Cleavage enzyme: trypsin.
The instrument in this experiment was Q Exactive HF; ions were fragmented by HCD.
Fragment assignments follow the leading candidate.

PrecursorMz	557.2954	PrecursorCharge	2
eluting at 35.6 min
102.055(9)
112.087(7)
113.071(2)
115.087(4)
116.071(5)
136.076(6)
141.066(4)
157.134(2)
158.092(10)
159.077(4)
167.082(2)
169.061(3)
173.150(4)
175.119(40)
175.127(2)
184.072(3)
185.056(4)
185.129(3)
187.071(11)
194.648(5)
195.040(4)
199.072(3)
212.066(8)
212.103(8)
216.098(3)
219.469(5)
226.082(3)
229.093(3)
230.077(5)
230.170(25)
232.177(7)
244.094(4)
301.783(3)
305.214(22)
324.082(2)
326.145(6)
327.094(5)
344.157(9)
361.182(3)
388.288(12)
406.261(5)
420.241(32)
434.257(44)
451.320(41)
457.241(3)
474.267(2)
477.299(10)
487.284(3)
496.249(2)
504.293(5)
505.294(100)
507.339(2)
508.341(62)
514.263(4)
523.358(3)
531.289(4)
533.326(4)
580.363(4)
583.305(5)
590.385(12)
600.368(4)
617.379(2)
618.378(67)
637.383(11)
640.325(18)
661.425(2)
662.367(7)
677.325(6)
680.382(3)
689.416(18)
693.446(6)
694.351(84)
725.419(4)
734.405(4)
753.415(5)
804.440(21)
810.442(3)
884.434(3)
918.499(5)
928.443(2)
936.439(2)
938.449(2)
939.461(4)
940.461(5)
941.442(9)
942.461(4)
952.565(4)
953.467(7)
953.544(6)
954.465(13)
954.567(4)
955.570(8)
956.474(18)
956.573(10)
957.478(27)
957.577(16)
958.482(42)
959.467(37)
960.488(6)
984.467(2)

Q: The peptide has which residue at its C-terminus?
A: Arginine, R.

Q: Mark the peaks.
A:
175.119,y_1 +R
361.182,y_3 +GE
474.267,y_4 +I
531.289,y_5 +G
694.351,y_6 +Y
420.241,b_1 +[+304.2071]-D
583.305,b_2 +Y
640.325,b_3 +G
753.415,b_4 +I
158.092,y_1-NH3
344.157,y_3-NH3
457.241,y_4-NH3
514.263,y_5-NH3
677.325,y_6-NH3
725.419,a_4
102.055,imm. E
112.087,imm. R-NH3
136.076,imm. Y
305.214,cleaved tag

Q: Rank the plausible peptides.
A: [+304.2071]-DYGIGER
P(correct): 99%
Probably mixed in: [+304.2071]-EALADNNEGK[+304.2071]/3 at m/z 556.97, with y_1 451.320, b_2 505.294, y_2 508.341, b_3 618.378, y_3 637.383, b_4 689.416, b_5 804.440